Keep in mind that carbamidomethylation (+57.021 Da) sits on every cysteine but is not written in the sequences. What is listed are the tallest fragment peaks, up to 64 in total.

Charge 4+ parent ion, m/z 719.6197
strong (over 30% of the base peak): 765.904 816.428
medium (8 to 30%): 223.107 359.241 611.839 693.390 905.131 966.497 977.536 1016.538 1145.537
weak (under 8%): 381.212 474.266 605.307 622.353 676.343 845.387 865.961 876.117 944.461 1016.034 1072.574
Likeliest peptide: YSNVMHIVSNVTGQLREGLTAMDALR
Probability: 90%
Precursor error: +0.6 ppm
Cleavages seen: 10 of 25
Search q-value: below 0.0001
From protein: Anthranilate synthase component 1 (trpE, Q88QS1)
Position in protein: 367-392
Residues the ladder does not order: Y1-H6, S9-N10, G13-T20, A24-R26
What each peak is:
* 223.107 = a2
* 359.241 = y3
* 474.266 = y4
* 605.307 = y5
* 676.343 = y6
* 765.904 = y14++
* 816.428 = y15++
* 845.387 = b7
* 865.961 = y16++
* 944.461 = b8
* 966.497 = y18++
* 1016.034 = y19++
* 1016.538 = y19++ 13C
* 1072.574 = y20++
* 1145.537 = b10

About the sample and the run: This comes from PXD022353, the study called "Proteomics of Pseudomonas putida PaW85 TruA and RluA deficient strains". Sample species: Pseudomonas putida KT2440. Conditions of this sample: strain: PaW85 (KT2440 isogenic); material: whole cells; genotype: wild type; medium: M9 glucose + casamino acids; time: mid-log phase. The protease used was trypsin. Which instrument? LTQ Orbitrap XL.